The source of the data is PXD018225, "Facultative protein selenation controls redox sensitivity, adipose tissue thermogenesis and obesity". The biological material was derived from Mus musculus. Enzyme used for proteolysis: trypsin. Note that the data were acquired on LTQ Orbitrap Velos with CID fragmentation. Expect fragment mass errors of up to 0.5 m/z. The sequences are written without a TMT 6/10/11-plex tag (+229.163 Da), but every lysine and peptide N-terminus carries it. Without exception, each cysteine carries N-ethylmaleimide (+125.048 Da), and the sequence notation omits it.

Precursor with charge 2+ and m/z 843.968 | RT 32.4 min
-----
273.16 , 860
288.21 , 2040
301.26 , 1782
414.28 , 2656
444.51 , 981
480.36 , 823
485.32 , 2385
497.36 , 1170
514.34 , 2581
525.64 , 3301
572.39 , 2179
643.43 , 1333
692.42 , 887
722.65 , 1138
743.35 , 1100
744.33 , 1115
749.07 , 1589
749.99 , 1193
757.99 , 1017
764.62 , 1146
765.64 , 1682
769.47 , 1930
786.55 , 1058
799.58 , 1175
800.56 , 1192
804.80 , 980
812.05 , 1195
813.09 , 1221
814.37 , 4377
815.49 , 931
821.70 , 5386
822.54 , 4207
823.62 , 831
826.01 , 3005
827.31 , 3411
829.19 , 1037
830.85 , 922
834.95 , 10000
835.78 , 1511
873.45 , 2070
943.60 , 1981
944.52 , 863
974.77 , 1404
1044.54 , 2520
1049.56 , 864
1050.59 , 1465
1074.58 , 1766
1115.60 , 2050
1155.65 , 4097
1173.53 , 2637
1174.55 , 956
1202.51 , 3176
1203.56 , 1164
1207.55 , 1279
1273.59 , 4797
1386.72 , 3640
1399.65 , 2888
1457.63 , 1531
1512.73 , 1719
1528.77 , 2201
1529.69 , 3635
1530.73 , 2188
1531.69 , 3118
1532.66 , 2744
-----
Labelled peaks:
- y2 +IR, 288.21
- y4 +PQ[Deamidated], 514.34
- y8, 814.37
- y9 +E, 943.60
- y10 +T, 1044.54
- y11 +A, 1115.60
- y12 +S, 1202.51
- y13 +A, 1273.59
- y14 +I, 1386.72
- b1 +A, 301.26
- b2 +I, 414.28
- b3 +A, 485.32
- b4 +S, 572.39
- b5 +A, 643.43
- b6 +T, 744.33
- b7 +E, 873.45
- b10 +GGS, 1074.58
- b11 +V, 1173.53
- b13 +PQ[Deamidated], 1399.65
- b14 +I, 1512.73
- y4-NH3, 497.36
- b11-H2O, 1155.65
- a1, 273.16
- precursor-H2O²⁺, 834.95
- y8 13C, 815.49
- y9 13C, 944.52
- b11 13C, 1174.55
- y12 13C, 1203.56
Sequence: AIASATEGGSVPQ[Deamidated]IR [0.98]
Bond coverage: 11 of 14
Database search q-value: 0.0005
Neutral mass: 1685.921 Da
Order taken from the database: G8-S10, P12-Q13